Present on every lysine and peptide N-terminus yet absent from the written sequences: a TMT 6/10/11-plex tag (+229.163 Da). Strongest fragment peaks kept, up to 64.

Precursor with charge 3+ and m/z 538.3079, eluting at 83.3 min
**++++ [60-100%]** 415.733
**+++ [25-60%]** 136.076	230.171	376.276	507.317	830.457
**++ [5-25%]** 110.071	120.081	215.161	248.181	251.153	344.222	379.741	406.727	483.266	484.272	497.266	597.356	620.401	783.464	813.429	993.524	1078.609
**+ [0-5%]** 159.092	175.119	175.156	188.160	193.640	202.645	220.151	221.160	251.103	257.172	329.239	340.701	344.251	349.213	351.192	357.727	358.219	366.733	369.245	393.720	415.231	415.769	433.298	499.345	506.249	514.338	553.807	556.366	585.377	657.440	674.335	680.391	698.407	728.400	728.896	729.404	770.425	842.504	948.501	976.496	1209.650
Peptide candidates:
1. RDLTDYLMK | 99%
Mods: only the fixed ones
Chemical formula: C66[13C]8H123N15[15N]2O20S
Monoisotopic mass: 1611.9060 Da
Precursor neutral mass: 1611.902 Da
Cleavage: one end was not made by the enzyme
Order taken from the database: L3-T4
Fragment matches:
415.733 → b5++
507.317 → y2+
376.276 → y1+
230.171 → tag ion
136.076 → Imm-Y
830.457 → b5+
251.153 → b2++
813.429 → b5-NH3+
484.272 → b2-NH3+
620.401 → y3+
783.464 → y4+
597.356 → b3-NH3+
993.524 → b6+
497.266 → b6++
406.727 → b5-H2O++
358.219 → b4++
976.496 → b6-NH3+
553.807 → b7++
193.640 → b1++
1209.650 → y8-H2O+
698.407 → b4-NH3+
349.213 → b4-H2O++

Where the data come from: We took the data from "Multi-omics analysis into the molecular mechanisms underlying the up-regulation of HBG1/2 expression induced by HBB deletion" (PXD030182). The sample was prepared from Homo sapiens. The proteins had been digested by trypsin. The fragmentation method was HCD, and the measurements were made on LTQ Orbitrap.